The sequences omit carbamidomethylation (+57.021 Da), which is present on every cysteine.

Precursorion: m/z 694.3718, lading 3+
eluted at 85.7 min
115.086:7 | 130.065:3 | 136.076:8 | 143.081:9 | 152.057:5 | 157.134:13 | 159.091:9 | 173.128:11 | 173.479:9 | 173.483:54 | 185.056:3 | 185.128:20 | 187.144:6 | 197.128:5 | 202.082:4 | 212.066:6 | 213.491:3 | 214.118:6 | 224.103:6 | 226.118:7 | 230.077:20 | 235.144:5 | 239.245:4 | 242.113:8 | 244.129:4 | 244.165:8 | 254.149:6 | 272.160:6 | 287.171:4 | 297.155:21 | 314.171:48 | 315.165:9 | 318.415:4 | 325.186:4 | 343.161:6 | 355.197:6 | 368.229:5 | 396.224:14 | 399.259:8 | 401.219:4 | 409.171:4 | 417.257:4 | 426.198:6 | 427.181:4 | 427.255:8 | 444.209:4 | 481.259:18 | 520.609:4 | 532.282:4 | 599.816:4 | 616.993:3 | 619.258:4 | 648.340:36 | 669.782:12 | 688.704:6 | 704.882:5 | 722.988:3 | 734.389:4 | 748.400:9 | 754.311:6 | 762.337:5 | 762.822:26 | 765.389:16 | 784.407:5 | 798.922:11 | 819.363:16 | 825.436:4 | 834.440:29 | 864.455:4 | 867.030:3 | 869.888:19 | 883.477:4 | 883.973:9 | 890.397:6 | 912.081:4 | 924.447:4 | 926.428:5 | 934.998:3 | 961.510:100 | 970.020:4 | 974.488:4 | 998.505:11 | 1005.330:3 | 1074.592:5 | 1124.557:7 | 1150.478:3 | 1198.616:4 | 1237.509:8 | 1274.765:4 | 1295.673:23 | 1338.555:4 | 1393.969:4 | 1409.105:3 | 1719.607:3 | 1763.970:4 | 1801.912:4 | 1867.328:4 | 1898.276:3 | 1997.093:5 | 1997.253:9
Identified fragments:
244.17 y2 +PK
784.41 y6
998.51 y8 +DV
599.82 y10(2+) +TV
1295.67 y11 +P
648.34 y11(2+)
704.88 y12(2+) +L
748.40 y13(2+) +S
798.92 y14(2+) +T
834.44 y15(2+) +A
883.97 y16(2+) +V
970.02 y18(2+) +AT
143.08 b2 +AA
214.12 b3 +A
315.17 b4 +T
355.20 y3-NH3
825.44 y15-H2O(2+)
961.51 y18-NH3(2+)
297.16 b4-H2O
396.22 b5-H2O
115.09 a2
287.17 a4
226.12 int(AAT-H2O)
244.13 int(AAT)
254.15 int(ATV-H2O)
272.16 int(ATV)
314.17 int(VDV)
343.16 int(DVQ)
Peptide: AAATVATSLPTVDVQFHQPK
P(correct): 99%
Also possible: none close
PTMs: none | Elemental formula: C93H149N25O29 | Mass error: -0.8 ppm | Cleavages seen: 12 of 19 | Source protein: Glycerol-3-phosphate acyltransferase, chloroplastic (CHLRE_02g143000v5, A0A2K3E3Z9) | Species: Chlamydomonas reinhardtii | Specificity: one end was not made by the enzyme

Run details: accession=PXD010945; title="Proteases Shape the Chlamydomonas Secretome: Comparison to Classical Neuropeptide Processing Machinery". The material is from Chlamydomonas reinhardtii. Sample conditions: material: soluble secretome of mating gametes; extract: SDS-PAGE gel slice, tryptic digest. Enzyme used for proteolysis: trypsin. Instrument and fragmentation method: Orbitrap Fusion, HCD.